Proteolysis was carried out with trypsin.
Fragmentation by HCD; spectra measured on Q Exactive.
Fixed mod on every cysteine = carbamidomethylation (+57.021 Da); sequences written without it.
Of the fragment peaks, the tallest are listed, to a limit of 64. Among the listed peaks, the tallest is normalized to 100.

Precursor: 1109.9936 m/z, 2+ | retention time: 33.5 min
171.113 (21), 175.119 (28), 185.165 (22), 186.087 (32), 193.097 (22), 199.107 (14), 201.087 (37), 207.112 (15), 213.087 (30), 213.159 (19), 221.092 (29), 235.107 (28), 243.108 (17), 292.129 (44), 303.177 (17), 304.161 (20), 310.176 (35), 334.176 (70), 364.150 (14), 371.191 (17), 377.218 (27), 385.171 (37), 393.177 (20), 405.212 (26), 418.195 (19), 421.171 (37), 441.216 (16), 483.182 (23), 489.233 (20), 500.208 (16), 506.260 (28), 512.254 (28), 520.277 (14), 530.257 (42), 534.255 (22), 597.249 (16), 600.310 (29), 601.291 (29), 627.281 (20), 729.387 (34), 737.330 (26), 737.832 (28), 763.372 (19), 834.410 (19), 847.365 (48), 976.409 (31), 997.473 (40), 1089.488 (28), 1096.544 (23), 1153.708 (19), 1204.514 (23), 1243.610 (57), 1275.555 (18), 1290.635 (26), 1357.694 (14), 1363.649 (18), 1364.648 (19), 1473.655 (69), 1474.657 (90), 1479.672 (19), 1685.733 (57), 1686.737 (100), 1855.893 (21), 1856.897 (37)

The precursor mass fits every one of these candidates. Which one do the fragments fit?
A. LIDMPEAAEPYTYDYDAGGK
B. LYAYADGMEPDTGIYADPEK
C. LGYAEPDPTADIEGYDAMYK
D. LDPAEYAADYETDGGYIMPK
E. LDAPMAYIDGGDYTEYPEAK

The answer is LGYAEPDPTADIEGYDAMYK, option C. Matched fragment ions of the b and y series: 0 for A, 0 for B, 16 for C, 1 for D and 0 for E.

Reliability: 99%
What each peak is: 171.113 is b2, 292.129 is int(GYA), 310.176 is y2, 334.176 is b3, 364.150 is int(YAE), 377.218 is a4, 385.171 is int(DPTA), 405.212 is b4, 421.171 is int(GYAE), 441.216 is y3, 506.260 is a5, 512.254 is y4, 534.255 is b5, 597.249 is int(PDPTAD), 627.281 is y5, 737.330 is y13^2, 737.832 is y13^2 13C, 847.365 is y7, 976.409 is y8, 1089.488 is y9, 1204.514 is y10, 1275.555 is y11, 1473.655 is y13, 1474.657 is y13 13C, 1685.733 is y15, 1686.737 is y15 13C